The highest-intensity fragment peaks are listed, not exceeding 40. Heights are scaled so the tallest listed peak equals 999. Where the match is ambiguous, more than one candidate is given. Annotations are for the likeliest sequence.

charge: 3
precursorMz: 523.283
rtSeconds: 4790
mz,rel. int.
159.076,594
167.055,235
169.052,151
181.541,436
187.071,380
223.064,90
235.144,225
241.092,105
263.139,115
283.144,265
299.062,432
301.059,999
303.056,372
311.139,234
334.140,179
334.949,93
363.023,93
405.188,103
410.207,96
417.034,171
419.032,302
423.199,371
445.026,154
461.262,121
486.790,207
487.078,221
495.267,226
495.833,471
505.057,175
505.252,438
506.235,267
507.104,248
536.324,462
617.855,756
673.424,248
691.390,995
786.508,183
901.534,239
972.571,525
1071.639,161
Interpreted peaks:
673.424	y6
786.508	y7
901.534	y8
972.571	y9
486.790	y9(2+)
1071.639	y10
536.324	y10(2+)
617.855	y11(2+)
691.390	y12(2+)
461.262	y12(3+)
187.071	b2
334.140	b3
159.076	a2
235.144	int YV-CO
263.139	int YV
283.144	int FY-CO
311.139	int FY
410.207	int FYV
Peptide matches:
- DAFYVADLGDILKK	0.99
Chemical formula: C73H114N16O22
Calculated monoisotopic mass: 1566.8294 Da
Matched intensity: 49%
Cleavages seen: 7 of 13
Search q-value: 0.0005
Residues the ladder does not order: D1-A2, G9-K14

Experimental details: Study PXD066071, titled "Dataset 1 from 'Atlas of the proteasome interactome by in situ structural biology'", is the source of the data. The biological material was derived from Homo sapiens. In situ photo-crosslinking (SDA, UV) of HCT116 cells with a tagged proteasome subunit, followed by pull-down and crosslinking mass spectrometry to map proteasome interactions. These runs are size-exclusion fractions of enriched crosslinked peptides from the 26S proteasome, measured with a BoxCar method. Conditions of this sample: treatment: in situ SDA crosslinking with UV; fraction: SEC fraction 9. Digestion of the proteins employed trypsin. Instrument of acquisition: Orbitrap Eclipse.